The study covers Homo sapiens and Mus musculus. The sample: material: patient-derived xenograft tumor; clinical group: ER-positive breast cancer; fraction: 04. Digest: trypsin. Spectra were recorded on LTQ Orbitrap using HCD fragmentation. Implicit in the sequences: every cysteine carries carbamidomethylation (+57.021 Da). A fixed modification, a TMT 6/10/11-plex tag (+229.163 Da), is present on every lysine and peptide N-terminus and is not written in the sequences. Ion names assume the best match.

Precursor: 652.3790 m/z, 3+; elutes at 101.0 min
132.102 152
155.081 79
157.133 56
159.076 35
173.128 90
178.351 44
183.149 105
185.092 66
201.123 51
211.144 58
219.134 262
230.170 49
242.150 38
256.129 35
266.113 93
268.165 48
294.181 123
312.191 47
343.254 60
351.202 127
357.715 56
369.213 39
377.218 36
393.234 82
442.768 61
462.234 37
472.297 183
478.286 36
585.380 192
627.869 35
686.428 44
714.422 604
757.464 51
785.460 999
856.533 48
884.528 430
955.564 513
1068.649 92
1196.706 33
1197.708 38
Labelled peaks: 132.102 y1 +L; 219.134 y2 +S; 343.254 b1 +I; 472.297 b2 +E; 585.380 b3 +I; 714.422 b4 +E; 785.460 b5 +A; 884.528 b6 +V; 955.564 b7 +A; 1068.649 b8 +I; 1196.706 b9 +Q; 201.123 y2-H2O; 686.428 a4; 757.464 a5; 856.533 a6; 155.081 int(GP); 159.076 int(AS); 183.149 int(PL-CO); 211.144 int(PL); 242.150 int(IQ); 268.165 int(GPL); 294.181 int(PLT-H2O); 312.191 int(PLT); 369.213 int(GPLT); 230.170 intact tag; 1197.708 b9 isotope
Top hit: IEIEAVAIQGPLTTASL
Chance of being right: 99%
Molecular formula: C85[13C]4H152N19[15N]O28
Monoisotopic mass: 1954.1189 Da
Share of listed intensity explained: 84%
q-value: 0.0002
Organism: Homo sapiens
Order not fixed by the main ion series: G10-A15